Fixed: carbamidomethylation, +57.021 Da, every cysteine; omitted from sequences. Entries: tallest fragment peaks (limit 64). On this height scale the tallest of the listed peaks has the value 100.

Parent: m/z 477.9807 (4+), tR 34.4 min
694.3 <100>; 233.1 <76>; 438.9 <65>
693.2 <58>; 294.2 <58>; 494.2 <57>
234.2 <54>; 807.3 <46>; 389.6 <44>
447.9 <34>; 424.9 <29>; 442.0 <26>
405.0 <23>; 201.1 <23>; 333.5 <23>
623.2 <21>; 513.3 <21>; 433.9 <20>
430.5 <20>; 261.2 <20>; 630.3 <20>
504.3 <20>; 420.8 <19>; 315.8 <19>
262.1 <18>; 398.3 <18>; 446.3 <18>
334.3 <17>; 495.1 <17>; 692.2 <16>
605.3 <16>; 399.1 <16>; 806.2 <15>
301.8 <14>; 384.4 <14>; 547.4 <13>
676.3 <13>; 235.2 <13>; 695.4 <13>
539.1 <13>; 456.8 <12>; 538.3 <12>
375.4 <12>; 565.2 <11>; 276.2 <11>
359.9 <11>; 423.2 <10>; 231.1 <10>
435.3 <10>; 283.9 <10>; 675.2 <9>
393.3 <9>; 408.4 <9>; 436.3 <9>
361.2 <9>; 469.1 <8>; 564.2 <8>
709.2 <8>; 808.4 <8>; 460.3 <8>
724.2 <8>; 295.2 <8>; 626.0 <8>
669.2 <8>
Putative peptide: EVKPGHFVMCTEAEFK
Match confidence: 0.99
Modifications: only the fixed ones | Chemical formula: C85H129N21O25S2 | Monoisotopic mass: 1907.8910 Da | Precursor mass error: +1.4 ppm | Explained intensity: 25% | Cleavages seen: 8 of 15 | Protein: Oligopeptide transport ATP-binding protein OppF (oppF, P24137) | Species: Bacillus subtilis | Precursor neutral mass: 1907.894 Da
Marked peaks:
294.2: y2
423.2: y3
494.2: y4
623.2: y5
724.2: y6
398.3: b7^2
447.9: b8^2
513.3: b9^2
605.3: y5-H2O
438.9: b8-H2O^2
201.1: a2
495.1: y4 iso1

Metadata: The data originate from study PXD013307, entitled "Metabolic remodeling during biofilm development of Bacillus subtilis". This sample is of Bacillus subtilis subsp. subtilis NCIB 3610 = ATCC 6051 = DSM 10 origin. Sample conditions: strain: NCIB 3610; material: pellicle biofilm cells; time: 28 h. Cleaved with trypsin. The fragmentation method was HCD. Expect fragment mass errors of up to 0.5 m/z.